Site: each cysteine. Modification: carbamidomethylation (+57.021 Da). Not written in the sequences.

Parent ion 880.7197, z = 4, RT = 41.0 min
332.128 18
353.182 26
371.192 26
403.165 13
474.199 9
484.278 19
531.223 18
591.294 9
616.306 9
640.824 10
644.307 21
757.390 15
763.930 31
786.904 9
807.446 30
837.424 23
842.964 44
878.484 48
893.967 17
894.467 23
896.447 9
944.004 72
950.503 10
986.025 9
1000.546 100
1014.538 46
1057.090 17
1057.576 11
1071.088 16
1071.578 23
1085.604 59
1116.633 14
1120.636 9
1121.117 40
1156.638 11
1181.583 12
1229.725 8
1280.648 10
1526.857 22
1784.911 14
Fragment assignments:
786.904,y13++
837.424,y14++ +T
893.967,y15++ +L
950.503,y16++ +L
986.025,y17++ +A
1014.538,y18++ +G
1071.088,y19++ +L
371.192,b3 +ELQ
484.278,b4 +L
1181.583,b11
1280.648,b12 +V
353.182,b3-H2O
403.165,int. ECL
894.467,y15++ iso1
Suggested sequence: ELQLPEQASQGVVLGALLTTRPQVMECLVDPK (prob. 90%)
Share of listed intensity explained: 28% | Bond coverage: 11 of 31 | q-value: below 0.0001 | Protein: Lipoprotein (MXAN_4900, Q1D2R6) | Position in protein: 53-84 | Organism: Myxococcus xanthus | Stretches of unproven order: E1-Q3, P5-G11, T20-K32

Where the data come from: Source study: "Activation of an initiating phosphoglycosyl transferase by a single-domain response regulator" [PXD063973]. The sample originates from Myxococcus xanthus DK 1622. Proteins were proteolysed with trypsin. Precursors were fragmented using HCD; instrument: Orbitrap Exploris 480.